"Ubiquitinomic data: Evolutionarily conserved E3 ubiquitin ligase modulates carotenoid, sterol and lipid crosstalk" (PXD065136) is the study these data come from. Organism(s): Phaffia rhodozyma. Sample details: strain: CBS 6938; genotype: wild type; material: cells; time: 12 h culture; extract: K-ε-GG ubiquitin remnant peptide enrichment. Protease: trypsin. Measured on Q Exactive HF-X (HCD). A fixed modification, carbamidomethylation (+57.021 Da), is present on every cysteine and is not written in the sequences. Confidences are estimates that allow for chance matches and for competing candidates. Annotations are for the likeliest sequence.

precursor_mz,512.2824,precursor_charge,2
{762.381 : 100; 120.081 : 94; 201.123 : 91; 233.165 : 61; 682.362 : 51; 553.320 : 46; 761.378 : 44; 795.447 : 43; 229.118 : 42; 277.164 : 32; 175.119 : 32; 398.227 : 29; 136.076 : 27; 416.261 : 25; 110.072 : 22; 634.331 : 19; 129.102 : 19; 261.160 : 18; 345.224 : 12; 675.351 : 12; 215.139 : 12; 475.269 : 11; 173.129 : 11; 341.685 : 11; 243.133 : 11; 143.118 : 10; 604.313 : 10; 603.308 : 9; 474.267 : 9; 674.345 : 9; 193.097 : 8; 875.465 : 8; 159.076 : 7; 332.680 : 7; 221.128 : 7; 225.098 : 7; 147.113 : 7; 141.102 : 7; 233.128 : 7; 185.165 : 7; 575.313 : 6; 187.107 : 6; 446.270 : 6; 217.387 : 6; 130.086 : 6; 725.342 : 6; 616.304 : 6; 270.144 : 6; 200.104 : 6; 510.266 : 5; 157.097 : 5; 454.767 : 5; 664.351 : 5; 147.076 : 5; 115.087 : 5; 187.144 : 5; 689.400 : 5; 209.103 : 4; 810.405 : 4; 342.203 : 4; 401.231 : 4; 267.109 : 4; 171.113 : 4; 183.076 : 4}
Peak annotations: H immonium 110.07; internal GI-CO 143.12; internal GI 171.11; y1 175.12; a2 201.12; internal HA 209.10; internal LE-CO 215.14; b2 229.12; internal LE 243.13; internal EH 267.11; y5++ 277.16; y6-H2O++ 332.68; y6++ 341.69; b3 342.20; y3 345.22; y7++ 398.23; y4 416.26; y8++ 454.77; y5 553.32; y6-H2O 664.35; y6 682.36; y7 795.45
Peptide call: DILEHAGIR
Assignment confidence: 0.99
PTMs: none | Monoisotopic mass: 1022.5509 Da | Mass error: -0.6 ppm | Bonds covered: 7 of 8 | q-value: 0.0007 | Protein: Fatty acid synthase subunit alpha (A0A0F7SEZ3) | Residues: 1268-1276 | Protein's organism: Phaffia rhodozyma | Stretches of unproven order: G7-I8